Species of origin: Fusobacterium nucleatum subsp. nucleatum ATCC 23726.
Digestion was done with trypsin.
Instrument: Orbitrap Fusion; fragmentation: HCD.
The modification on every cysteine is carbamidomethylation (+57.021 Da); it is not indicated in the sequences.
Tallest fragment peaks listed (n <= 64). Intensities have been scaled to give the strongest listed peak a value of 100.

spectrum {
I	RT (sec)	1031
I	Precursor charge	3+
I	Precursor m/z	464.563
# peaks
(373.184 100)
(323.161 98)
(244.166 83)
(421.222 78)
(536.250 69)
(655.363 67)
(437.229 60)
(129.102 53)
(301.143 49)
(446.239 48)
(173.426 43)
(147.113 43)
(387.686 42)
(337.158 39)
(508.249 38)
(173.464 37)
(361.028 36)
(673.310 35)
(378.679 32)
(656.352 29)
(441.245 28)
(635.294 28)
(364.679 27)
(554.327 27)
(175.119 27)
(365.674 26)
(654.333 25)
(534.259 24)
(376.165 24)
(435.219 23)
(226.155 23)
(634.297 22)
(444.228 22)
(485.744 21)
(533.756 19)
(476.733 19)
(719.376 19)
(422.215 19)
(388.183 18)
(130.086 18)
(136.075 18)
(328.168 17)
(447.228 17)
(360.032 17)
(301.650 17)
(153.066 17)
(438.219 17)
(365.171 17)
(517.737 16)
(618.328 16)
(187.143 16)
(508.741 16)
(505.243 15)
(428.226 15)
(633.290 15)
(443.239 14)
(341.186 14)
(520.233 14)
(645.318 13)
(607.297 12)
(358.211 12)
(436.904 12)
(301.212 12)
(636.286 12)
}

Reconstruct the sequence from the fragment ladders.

At charge 3+, a precursor m/z of 464.563 gives a neutral mass of 1390.667 Da.

For the y series, read from the C-terminus and start from water plus a proton (19.018):
y1 147.113: +128.095 = K
y2 244.166: +97.053 = P
y3 358.211: +114.045 = N
y4 505.243: +147.032 = M(+15.99)
y5 618.328: +113.085 = L/I
y6 719.376: +101.048 = T
Step from the final y ion to the whole peptide (MH+): 672.30 = an unresolved gap

From the N-terminus, the b series, with one proton (1.007) as its origin:
b 373.184: +372.177 = possibly W + W
b 536.250: +163.066 = Y
b 673.310: +137.060 = H

Together the steps give <372.177>YHTLM[Oxidation]NPK, with each open stretch written as its mass. L = Leu or Ile.

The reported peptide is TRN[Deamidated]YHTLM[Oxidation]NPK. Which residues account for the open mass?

TRN[Deamidated] weighs 372.176, for the gap of 372.177.
Peptide mass: 1390.666 Da (calculated).

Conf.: 98%
Assigned peaks:
  373.184 b3
  244.166 y2
  536.250 b4
  129.102 y1-18
  147.113 y1
  387.686 b6^2
  337.158 b5^2
  673.310 b5
  378.679 b6-18^2
  441.245 y4-64
  435.219 b7-18^2
  226.155 y2-18
  444.228 b7^2
  719.376 y6
  130.086 y1-17
  136.075 Y immonium
  517.737 b8^2
  618.328 y5
  508.741 b8-18^2
  505.243 y4
  341.186 y3-17
  358.211 y3